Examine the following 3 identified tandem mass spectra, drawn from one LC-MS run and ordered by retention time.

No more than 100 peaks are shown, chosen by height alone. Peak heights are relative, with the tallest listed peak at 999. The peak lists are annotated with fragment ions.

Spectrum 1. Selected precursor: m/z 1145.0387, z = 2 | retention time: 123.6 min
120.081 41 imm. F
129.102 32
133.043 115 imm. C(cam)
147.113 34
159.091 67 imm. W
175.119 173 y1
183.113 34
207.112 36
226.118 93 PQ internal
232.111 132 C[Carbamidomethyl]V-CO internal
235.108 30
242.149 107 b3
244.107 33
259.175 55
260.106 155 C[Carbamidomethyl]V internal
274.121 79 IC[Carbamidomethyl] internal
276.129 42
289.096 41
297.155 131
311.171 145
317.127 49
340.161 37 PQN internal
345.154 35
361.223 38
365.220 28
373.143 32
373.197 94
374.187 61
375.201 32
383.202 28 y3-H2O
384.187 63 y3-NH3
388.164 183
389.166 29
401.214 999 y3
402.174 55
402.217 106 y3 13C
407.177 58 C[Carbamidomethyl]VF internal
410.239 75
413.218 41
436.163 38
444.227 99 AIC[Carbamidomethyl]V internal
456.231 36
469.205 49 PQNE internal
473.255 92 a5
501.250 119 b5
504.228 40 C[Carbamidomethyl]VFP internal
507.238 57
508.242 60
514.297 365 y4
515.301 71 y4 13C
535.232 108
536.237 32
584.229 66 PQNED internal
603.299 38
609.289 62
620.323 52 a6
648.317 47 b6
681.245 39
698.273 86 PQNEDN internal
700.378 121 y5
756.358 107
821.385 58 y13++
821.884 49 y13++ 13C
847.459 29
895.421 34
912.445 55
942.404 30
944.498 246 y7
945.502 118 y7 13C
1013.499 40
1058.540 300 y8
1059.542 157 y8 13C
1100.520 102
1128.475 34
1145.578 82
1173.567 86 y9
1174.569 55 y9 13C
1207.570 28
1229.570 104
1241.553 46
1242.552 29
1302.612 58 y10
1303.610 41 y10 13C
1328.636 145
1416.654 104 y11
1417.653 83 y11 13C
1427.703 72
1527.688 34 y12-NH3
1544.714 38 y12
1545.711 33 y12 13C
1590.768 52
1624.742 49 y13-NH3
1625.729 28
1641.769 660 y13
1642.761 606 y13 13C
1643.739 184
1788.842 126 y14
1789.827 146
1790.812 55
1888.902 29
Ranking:
#1 GAIC[Carbamidomethyl]VFPQNEDNPFWIPER	secure, 99%
Probable co-eluting peptide: WGEAGAEYVVESTGVFTTMEK (2+, m/z 1146.03): y1 at 147.113, b2 at 244.107, y4 at 508.242, y5 at 609.289, y6 at 756.358, y8 at 912.445, y9 at 1013.499, y11 at 1229.570, y12 at 1328.636, y13 at 1427.703, y14 at 1590.768

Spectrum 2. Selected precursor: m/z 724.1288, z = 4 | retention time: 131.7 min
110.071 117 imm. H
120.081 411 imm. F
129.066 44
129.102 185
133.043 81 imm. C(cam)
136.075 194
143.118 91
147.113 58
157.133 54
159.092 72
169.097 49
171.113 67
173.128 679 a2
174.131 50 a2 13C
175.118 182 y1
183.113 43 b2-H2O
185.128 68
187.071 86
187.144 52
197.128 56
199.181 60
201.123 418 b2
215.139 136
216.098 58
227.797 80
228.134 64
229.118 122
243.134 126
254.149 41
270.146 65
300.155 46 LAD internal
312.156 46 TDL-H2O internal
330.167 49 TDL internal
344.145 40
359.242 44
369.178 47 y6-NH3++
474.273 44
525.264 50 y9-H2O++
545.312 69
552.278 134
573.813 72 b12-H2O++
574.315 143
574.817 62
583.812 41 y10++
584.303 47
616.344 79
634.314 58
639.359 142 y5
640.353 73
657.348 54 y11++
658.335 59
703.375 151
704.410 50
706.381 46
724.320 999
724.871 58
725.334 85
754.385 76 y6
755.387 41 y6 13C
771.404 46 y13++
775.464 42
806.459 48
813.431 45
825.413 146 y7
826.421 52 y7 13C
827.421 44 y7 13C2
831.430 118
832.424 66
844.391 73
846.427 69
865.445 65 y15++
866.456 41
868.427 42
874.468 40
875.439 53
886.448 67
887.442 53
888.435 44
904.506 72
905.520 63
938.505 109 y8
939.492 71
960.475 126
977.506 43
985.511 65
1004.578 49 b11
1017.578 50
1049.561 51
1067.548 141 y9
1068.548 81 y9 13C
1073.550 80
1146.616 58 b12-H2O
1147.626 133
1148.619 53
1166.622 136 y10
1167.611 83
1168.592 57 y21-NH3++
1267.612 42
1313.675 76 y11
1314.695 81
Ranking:
#1 TVVALGHLAAAC[Carbamidomethyl]STDLFVELADHLVDR	probable, 90%

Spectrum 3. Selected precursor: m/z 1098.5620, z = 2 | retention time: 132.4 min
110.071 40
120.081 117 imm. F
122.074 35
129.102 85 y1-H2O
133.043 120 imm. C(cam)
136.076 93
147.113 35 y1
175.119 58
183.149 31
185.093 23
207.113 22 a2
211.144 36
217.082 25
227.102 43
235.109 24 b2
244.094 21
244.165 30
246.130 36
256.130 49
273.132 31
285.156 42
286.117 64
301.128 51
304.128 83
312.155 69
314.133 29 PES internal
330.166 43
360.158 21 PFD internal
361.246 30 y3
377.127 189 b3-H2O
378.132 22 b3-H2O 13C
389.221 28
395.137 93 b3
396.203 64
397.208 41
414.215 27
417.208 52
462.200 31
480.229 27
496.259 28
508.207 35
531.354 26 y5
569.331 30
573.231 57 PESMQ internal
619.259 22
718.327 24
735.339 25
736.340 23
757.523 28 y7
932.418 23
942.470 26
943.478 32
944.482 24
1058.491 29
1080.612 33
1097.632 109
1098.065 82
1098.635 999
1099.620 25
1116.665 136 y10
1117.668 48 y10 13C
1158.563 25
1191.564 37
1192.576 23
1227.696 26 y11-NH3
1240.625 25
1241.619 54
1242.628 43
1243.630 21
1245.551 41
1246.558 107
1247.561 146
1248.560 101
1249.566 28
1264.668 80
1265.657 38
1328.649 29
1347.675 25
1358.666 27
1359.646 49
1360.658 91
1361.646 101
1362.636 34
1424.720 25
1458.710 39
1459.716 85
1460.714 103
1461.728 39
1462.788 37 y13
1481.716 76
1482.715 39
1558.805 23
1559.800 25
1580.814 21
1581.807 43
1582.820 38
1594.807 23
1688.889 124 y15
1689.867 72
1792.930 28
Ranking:
#1 FSC[Carbamidomethyl]IPESMQPFDLLGITIK	secure, 99%

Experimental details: Taxon: Mus musculus. The protease here was trypsin. For these measurements the instrument was Orbitrap Exploris 480 and fragmentation was done by HCD.